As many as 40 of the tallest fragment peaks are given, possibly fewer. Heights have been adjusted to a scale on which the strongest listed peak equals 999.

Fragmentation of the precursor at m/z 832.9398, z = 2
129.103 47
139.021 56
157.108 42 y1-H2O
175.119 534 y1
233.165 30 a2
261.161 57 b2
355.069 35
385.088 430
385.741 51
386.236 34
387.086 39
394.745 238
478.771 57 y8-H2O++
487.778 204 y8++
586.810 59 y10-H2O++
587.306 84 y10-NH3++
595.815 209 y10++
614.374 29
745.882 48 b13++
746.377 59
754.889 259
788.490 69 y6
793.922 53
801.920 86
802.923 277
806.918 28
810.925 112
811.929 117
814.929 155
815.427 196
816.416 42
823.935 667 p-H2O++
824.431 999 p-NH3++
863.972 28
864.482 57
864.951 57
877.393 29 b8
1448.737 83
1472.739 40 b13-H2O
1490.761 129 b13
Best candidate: LFVDTDADTRLSRR - high, 90%
Modified residues: none; Chemical formula: C70H117N23O24; Intensity explained: 56%; Cleavages seen: 5 of 13; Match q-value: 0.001; Observed mass: 1663.865 Da

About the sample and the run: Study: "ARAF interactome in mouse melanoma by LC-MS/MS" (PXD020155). The sample comes from Mus musculus. Conditions of this sample: strain: NRAS-mutated mouse melanoma cells; material: cultured melanoma cells; medium: HAM F-12 with 10% fetal bovine serum; extract: anti-ARAF immunoprecipitation, on-bead tryptic digest. The digest was prepared with trypsin. Data were collected with HCD fragmentation on Q Exactive HF-X.